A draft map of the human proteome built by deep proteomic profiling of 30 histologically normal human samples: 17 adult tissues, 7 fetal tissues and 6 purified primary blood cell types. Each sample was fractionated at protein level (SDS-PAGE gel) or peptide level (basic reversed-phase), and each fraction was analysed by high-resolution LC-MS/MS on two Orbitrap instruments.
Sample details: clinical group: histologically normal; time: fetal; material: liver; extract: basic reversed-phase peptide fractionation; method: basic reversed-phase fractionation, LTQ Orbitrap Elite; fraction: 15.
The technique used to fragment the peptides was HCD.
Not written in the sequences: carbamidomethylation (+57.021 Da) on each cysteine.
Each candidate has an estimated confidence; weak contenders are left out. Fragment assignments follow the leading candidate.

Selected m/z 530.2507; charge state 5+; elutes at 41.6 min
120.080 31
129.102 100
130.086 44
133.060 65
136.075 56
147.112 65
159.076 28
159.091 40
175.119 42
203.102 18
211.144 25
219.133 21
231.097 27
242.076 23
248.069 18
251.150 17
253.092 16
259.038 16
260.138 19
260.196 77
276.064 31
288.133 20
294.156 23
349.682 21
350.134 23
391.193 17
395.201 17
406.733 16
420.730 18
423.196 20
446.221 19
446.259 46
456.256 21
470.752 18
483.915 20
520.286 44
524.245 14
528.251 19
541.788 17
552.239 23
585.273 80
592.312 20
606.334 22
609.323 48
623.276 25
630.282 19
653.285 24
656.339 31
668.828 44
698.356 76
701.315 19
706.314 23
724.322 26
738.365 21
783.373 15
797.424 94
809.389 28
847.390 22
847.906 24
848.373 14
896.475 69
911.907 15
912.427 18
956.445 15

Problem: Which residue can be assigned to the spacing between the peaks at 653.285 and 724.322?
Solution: The residue mass of alanine (A) is 71.037, which matches the gap of 71.037.

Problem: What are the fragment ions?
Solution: 147.11 (y1) | 260.20 (y2) | 446.26 (y4) | 609.32 (y5) | 738.37 (y6) | 668.83 (y11++) | 446.22 (y11+++) | 483.92 (y12+++) | 159.08 (b2) | 395.20 (b4) | 524.25 (b5) | 653.29 (b6) | 724.32 (b7) | 129.10 (y1-H2O) | 130.09 (y1-NH3) | 706.31 (b7-H2O) | 294.16 (int. GVH) | 350.13 (int. EYG) | 391.19 (int. DKF) | 423.20 (int. GVHE) | 528.25 (int. HDKF) | 120.08 (immonium F) | 136.08 (immonium Y)

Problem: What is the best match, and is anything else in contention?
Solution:
1. TGVHEEATEEDIHDKFAEYGEIK, 0.99

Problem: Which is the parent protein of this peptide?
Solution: RNA-binding protein 8A (RBM8A, Q9Y5S9), residues 78 to 100.